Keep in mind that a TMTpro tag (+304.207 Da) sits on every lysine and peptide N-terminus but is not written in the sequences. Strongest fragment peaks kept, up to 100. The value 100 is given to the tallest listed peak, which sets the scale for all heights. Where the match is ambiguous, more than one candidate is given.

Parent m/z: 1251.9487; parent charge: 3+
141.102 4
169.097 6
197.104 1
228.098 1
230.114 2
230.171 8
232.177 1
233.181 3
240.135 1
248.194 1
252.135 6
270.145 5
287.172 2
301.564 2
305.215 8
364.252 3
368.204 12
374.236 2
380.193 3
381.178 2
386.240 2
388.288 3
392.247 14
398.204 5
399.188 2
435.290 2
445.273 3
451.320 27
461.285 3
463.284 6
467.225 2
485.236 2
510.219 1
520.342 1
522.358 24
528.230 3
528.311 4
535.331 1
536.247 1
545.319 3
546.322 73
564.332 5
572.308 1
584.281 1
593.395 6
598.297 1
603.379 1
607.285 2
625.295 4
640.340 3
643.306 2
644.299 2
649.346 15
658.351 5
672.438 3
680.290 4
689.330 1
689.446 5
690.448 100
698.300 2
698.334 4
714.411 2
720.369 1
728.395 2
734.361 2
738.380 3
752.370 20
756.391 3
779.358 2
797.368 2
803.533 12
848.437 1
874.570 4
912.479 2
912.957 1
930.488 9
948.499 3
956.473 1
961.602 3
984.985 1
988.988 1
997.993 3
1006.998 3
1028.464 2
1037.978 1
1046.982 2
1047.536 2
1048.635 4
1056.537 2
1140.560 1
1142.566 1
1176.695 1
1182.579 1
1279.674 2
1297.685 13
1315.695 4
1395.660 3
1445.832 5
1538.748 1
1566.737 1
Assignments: 690.448 y4, 546.322 b3-H3PO4, 451.320 y1, 522.358 y2, 392.247 b1, 803.533 y5, 930.488 b7-H3PO4, 305.215 tag ion, 252.135 int(PAT-H2O), 169.097 int(PA), 463.284 b2, 593.395 y3, 1445.832 y12, 398.204 int(PATQ), 658.351 b11-H3PO4++, 270.145 int(PAT), 1315.695 b11-H3PO4, 698.334 b11-H2O++, 1048.635 y8, 874.570 y6, 141.102 int(PA-CO), 961.602 y7, 1395.660 b11-H2O, 528.230 int(PATEE), 445.273 b2-H2O, 672.438 y4-H2O, 364.252 a1, 714.411 b5-H3PO4, 485.236 int(PATQS), 230.114 int(TQ), 1028.464 b7, 435.290 a2, 644.299 b3, 399.188 int(PATE), 598.297 int(PATDGR), 240.135 int(PAA), 572.308 b9-H3PO4++, 1176.695 y9
Likeliest peptide: SAT[Phospho]PATDGRATPATEES[Phospho]TVPATQSSALPAAK as its M+1 isotope
P(correct): 40%
Lower-ranked matches: SAT[Phospho]PATDGRATPATEEST[Phospho]VPATQSSALPAAK as its M+1 isotope (30%); SAT[Phospho]PATDGRATPAT[Phospho]EESTVPATQSSALPAAK as its M+1 isotope (20%)
Neutral mass: 3752.824 Da (M+1 peak)

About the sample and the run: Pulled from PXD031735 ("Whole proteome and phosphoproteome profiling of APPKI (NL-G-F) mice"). The sample analysed here came from Mus musculus. Sample details: material: brain. enzyme=trypsin. Instrument and fragmentation method: Q Exactive HF, HCD.